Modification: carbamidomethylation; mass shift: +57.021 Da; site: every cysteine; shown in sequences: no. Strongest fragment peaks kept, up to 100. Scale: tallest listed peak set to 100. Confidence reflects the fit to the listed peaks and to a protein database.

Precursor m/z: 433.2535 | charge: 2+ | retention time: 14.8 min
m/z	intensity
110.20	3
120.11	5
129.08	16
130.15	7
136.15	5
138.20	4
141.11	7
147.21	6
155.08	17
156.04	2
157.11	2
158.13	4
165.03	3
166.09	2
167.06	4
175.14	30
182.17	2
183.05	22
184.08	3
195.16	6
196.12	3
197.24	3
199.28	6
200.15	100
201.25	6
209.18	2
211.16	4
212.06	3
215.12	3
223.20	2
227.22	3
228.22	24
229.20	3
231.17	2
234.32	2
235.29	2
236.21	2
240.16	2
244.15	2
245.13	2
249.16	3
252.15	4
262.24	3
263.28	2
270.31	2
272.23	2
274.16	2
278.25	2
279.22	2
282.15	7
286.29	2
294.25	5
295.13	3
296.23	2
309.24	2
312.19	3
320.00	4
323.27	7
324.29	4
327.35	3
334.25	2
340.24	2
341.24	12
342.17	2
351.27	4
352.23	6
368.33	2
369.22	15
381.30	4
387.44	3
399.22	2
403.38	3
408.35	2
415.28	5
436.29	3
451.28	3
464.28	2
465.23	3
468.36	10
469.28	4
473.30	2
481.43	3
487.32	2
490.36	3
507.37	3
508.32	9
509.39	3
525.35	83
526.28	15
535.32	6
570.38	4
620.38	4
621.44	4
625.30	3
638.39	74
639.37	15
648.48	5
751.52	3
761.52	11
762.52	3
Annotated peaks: y1 +R 175.14, y2 +H 312.19, y3 +G 369.22, y4 +V 468.36, y5 +G 525.35, y6 +I 638.39, y7 +L 751.52, b2 +NL 228.22, b3 +I 341.24, y1-NH3 158.13, y3-NH3 352.23, y4-NH3 451.28, y5-NH3 508.32, b2-NH3 211.16, b3-H2O 323.27, a2 200.15, y4 isotope 469.28, y5-NH3 isotope 509.39, y5 isotope 526.28, y6 isotope 639.37
Peptide matches: {"NLIGVGHR": 0.99}
Modifications: none
Formula: C37H64N14O10
Calculated mass: 864.4930 Da
Precursor error: -0.6 ppm
Share of listed intensity explained: 58%
Bond coverage: 7 of 7
Protein: Acetate kinase (ackA, P57272)

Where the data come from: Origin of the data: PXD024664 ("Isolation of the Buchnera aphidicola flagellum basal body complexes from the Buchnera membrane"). The sample derives from Buchnera aphidicola str. APS (Acyrthosiphon pisum). Sample conditions: strain: APS (symbiont of Acyrthosiphon pisum); material: Buchnera cells isolated from pea aphids; host: Acyrthosiphon pisum line LSR1, 4th instar. Proteolytic enzyme: trypsin. Instrument: Orbitrap Fusion. Low-resolution MS/MS; allow 0.5 m/z on fragment masses.